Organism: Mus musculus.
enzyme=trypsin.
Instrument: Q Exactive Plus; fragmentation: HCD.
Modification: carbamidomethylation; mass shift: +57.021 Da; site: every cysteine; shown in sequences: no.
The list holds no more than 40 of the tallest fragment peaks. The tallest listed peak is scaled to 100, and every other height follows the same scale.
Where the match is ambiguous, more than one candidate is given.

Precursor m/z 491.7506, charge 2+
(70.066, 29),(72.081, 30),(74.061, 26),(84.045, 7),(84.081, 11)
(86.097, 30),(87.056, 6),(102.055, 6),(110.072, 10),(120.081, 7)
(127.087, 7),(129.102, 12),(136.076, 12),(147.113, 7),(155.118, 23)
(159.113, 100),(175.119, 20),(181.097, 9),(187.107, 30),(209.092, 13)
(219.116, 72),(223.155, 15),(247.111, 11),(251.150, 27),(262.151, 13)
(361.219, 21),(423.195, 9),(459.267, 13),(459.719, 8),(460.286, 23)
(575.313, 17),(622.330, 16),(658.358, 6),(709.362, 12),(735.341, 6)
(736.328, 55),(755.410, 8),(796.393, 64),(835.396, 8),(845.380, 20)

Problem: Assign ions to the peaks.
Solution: {"72.081": "imm V", "86.097": "imm L/I", "87.056": "imm N", "136.076": "imm Y", "159.113": "a2", "175.119": "y1", "187.107": "b2", "459.267": "y4", "622.330": "y5", "709.362": "y6", "796.393": "y7"}

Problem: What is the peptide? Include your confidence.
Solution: {"SVSSYGNIR": "firm"}

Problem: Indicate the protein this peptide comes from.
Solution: Regulatory-associated protein of mTOR (Rptor, Q8K4Q0), residues 719 to 727.

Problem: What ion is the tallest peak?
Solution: Ion: a2. m/z: 159.113. Corresponds to the first 2 residues (SV), charge 1+, minus CO.